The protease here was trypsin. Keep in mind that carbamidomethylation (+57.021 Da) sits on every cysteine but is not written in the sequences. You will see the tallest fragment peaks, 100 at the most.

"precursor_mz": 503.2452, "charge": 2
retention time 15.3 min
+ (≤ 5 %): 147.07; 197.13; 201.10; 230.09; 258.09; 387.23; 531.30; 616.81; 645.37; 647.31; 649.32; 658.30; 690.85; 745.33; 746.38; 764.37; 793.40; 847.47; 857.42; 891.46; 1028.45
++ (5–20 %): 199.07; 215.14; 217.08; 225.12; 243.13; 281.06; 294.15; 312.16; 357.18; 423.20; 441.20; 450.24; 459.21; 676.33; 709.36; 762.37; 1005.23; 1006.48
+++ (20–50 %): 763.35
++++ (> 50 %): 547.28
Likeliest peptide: ELSEPSSTR
Confidence: almost certain, 99%
Calculated mass: 1004.4775 Da
Share of listed intensity explained: 63%
Cleavages seen: 4 of 8
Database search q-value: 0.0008
Measured neutral mass: 1004.476 Da
Residues whose order the peaks leave open: E1-L2, S6-R9
Interpreted peaks:
450.24 → y4
547.28 → y5
676.33 → y6
763.35 → y7
243.13 → b2
459.21 → b4
658.30 → y6-H2O
225.12 → b2-H2O
441.20 → b4-H2O
215.14 → a2
199.07 → internal SE-H2O
217.08 → internal SE